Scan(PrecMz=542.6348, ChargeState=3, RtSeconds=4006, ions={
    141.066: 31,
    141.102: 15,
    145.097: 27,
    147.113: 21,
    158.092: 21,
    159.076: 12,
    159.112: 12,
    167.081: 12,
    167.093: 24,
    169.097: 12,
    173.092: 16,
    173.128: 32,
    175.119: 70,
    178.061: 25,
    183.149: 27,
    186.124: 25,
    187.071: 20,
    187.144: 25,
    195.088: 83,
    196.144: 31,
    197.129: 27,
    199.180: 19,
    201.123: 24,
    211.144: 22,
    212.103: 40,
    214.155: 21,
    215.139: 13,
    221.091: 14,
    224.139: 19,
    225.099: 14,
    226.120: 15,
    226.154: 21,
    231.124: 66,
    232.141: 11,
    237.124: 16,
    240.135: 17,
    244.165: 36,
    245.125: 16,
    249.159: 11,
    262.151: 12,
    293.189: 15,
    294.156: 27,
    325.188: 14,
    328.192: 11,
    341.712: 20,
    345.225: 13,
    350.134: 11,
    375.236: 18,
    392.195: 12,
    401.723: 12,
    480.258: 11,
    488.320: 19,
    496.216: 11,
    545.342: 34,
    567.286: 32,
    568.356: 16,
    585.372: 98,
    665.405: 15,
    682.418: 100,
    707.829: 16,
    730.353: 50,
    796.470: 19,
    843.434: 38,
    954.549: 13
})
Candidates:
1. GHVKNFFNPPIISR 99%
Molecular formula: C76H116N22O18
Calculated monoisotopic mass: 1624.8838 Da
Precursor mass error: -0.8 ppm
Cleavages seen: 9 of 13
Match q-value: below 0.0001
Protein's organism: Equus caballus
Measured neutral mass: 1624.883 Da
Residues whose order the peaks leave open: G1-H2, K4-F7
Peak identities:
m/z 158.092: y1-NH3
m/z 167.093: a2
m/z 175.119: y1
m/z 195.088: b2
m/z 245.125: y2-NH3
m/z 262.151: y2
m/z 293.189: y5(2+)
m/z 294.156: b3
m/z 341.712: y6(2+)
m/z 375.236: y3
m/z 488.320: y4
m/z 585.372: y5
m/z 665.405: y6-NH3
m/z 682.418: y6
m/z 796.470: y7

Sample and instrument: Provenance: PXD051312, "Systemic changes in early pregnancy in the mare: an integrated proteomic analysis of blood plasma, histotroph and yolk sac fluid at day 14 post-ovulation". The biological material was derived from Equus caballus. Digestion was done with trypsin. The technique used to fragment the peptides was HCD.